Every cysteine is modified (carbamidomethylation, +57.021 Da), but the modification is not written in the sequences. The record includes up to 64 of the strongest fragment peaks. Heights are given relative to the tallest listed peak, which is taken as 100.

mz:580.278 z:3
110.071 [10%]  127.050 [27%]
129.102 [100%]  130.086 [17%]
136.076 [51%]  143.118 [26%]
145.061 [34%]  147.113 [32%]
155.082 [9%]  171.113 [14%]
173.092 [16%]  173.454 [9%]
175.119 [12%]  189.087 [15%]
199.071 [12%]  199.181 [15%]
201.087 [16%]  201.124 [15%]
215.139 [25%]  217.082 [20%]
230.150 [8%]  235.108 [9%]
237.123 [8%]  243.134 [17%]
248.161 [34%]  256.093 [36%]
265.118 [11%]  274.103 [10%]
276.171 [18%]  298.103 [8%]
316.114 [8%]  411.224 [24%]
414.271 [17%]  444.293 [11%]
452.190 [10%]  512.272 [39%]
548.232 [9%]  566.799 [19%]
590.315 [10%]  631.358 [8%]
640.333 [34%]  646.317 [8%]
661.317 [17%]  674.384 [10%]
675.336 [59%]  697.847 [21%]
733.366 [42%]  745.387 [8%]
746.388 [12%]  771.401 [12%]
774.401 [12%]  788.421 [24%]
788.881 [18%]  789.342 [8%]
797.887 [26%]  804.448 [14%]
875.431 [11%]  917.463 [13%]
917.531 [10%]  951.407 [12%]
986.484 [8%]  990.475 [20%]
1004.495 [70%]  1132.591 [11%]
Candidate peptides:
1) GSEADFKSEIYTYTK (confidence 0.99)
Calculated monoisotopic mass: 1737.8097 Da
Share of listed intensity explained: 75%
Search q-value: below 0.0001
Fragment assignments: y1-H2O (129.102), y8 (1004.495), y5 (675.336), imm. Y (136.076), y12²⁺ (733.366), y4 (512.272), b3-H2O (256.093), y10²⁺ (640.333), y2 (248.161), b2 (145.061), y1 (147.113), b2-H2O (127.050), y13²⁺ (797.887), int EI-CO (215.139), y3 (411.224), y6 (788.421), y11²⁺ (697.847), int SE (217.082), y9²⁺ (566.799), int FK (276.171), y13-H2O²⁺ (788.881), int EI (243.134), y1-NH3 (130.086), int EA-CO (173.092), int EA (201.087), int SE-CO (189.087), y7 (917.463), y6-NH3 (771.401), int SE-H2O (199.071), b9 (951.407), y9 (1132.591), int YT (265.118), b3 (274.103), int EAD-H2O (298.103), y8-H2O (986.484), int YT-CO (237.123), int EAD (316.114), y2-H2O (230.150)
Probable co-eluting peptide: GISEIIDEER, 2+, precursor 580.79. Ions: b2 (171.113), y1 (175.119), y4 (548.232), y5 (661.317), y6 (774.401), y8 (990.475)

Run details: Species listed for the study: Sulfurospirillum multivorans and Sulfurospirillum cavolei NBRC 109482. Recorded for this sample: material: cells; extract: crude extract, short SDS gel cleanup. The proteins were cleaved with trypsin. The instrument in this experiment was Orbitrap Fusion; ions were fragmented by HCD.